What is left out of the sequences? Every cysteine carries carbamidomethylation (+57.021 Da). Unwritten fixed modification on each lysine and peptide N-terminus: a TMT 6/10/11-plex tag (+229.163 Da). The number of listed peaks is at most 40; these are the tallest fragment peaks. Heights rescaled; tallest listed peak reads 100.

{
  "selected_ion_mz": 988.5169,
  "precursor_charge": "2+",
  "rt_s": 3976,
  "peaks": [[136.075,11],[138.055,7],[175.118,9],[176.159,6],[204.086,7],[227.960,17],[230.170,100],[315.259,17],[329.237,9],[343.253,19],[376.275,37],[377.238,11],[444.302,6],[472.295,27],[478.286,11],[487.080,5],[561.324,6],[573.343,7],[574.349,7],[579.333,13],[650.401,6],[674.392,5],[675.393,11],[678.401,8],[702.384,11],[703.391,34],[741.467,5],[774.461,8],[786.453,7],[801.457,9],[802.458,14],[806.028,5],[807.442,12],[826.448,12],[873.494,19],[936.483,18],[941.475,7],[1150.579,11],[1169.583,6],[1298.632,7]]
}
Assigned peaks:
ion	m/z
y1 +K	376.275
y5	826.448
y6 +D	941.475
y8 +EV	1169.583
y9 +E	1298.632
b1 +F	377.238
b2 +T	478.286
b3 +T	579.333
b4 +V	678.401
b5 +E	807.442
b6 +E	936.483
b8 +VD	1150.579
b3-H2O	561.324
a4	650.401
immonium Y	136.075
whole tag	230.170
Call: FTTVEEVDYTADK (0.99)
Modified residues: only the fixed ones | Chemical formula: C83[13C]8H140N16[15N]2O30 | Calculated mass: 1975.0192 Da | Precursor mass error: +0.0 ppm | Bonds covered: 9 of 12 | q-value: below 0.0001 | Taxon: Drosophila melanogaster | Order not fixed by the main ion series: Y9-D12

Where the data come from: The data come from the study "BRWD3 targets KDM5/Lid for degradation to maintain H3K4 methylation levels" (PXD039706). Sample: Drosophila melanogaster. Recorded for this sample: material: embryos; time: 18-24 h after egg laying; extract: anti-HA immunoprecipitation; mixed conditions: BRWD3-HA IP and Oregon-R control IP, 3 replicates each. Digested with trypsin. Note that the data were acquired on Orbitrap Fusion with HCD fragmentation.